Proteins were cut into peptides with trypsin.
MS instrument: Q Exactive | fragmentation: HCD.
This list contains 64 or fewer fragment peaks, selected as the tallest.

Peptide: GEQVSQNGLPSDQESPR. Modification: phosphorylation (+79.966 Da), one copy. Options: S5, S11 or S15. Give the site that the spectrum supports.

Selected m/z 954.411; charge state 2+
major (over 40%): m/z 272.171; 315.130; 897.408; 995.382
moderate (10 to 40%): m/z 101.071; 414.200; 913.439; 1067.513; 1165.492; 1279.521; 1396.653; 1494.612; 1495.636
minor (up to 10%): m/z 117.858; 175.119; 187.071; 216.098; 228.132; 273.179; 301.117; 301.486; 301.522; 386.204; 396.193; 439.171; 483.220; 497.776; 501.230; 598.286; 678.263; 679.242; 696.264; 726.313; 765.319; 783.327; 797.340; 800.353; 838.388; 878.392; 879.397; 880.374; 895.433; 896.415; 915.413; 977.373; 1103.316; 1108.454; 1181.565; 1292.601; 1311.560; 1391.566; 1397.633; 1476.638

Supporting ion data: y3+ at 439.171 and y5+ at 696.264. Fit: S15, not S11. The observation of b9+ at 913.439, y8+ at 995.382 and y10+ at 1165.492 is consistent with S15 and inconsistent with S5. The position is S15, as in GEQVSQNGLPSDQES[+79.9663]PR.

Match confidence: 0.99
Fragment annotation: y8+ = 995.38 | y8-H3PO4+ = 897.41 | b3+ = 315.13 | y2+ = 272.17 | immonium Q = 101.07 | y10+ = 1165.49 | y13-H3PO4+ = 1396.65 | y13+ = 1494.61 | y10-H3PO4+ = 1067.51 | b9+ = 913.44 | y11+ = 1279.52 | b4+ = 414.20 | b2+ = 187.07 | b9-NH3+ = 896.42 | y11-H3PO4+ = 1181.57 | a4+ = 386.20 | y8-H2O+ = 977.37 | y5+ = 696.26 | y3+ = 439.17 | b9-H2O+ = 895.43 | b5-H2O+ = 483.22 | y5-H3PO4+ = 598.29 | b7-NH3+ = 726.31 | y9+ = 1108.45 | y5-NH3+ = 679.24 | y1+ = 175.12 | b8+ = 800.35 | b5+ = 501.23 | y13-H2O+ = 1476.64 | b8-NH3+ = 783.33 | QV internal = 228.13 | y5-H2O+ = 678.26 | y14++ = 797.34 | SQ internal = 216.10 | b4-H2O+ = 396.19